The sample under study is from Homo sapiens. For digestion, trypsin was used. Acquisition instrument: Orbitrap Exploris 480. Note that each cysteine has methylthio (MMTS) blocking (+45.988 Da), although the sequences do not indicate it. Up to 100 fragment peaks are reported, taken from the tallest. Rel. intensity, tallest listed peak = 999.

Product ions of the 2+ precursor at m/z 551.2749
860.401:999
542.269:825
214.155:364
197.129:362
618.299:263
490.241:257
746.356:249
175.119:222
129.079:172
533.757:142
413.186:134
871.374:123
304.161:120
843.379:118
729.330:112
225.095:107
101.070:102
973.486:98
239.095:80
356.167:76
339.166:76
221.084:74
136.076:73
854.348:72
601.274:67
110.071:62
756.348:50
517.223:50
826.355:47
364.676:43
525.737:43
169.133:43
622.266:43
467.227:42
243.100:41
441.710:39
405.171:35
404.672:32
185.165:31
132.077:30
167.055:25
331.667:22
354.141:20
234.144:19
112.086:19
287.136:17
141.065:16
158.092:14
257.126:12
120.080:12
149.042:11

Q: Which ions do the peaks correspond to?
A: 175.119 is y1 +R; 304.161 is y2 +E; 490.241 is y3 +W; 618.299 is y4 +Q; 746.356 is y5 +Q; 860.401 is y6 +N; 973.486 is y7 +I; 158.092 is y1-NH3; 287.136 is y2-NH3; 601.274 is y4-NH3; 729.330 is y5-NH3; 364.676 is y5-H2O^2+; 843.379 is y6-NH3; 339.166 is b3-NH3; 467.227 is b4-NH3; 101.070 is a1; 214.155 is a2; 542.269 is prec-H2O^2+; 257.126 is internal QQ; 112.086 is imm(R-NH3)

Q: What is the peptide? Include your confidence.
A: QINQQWER (0.99)

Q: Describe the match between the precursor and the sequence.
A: We calculate m/z 551.2754, so the error is -1.0 ppm.

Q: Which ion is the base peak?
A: m/z 860.401 is y6: the last 6 residues (NQQWER), charge 1+.

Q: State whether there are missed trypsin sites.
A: No missed sites.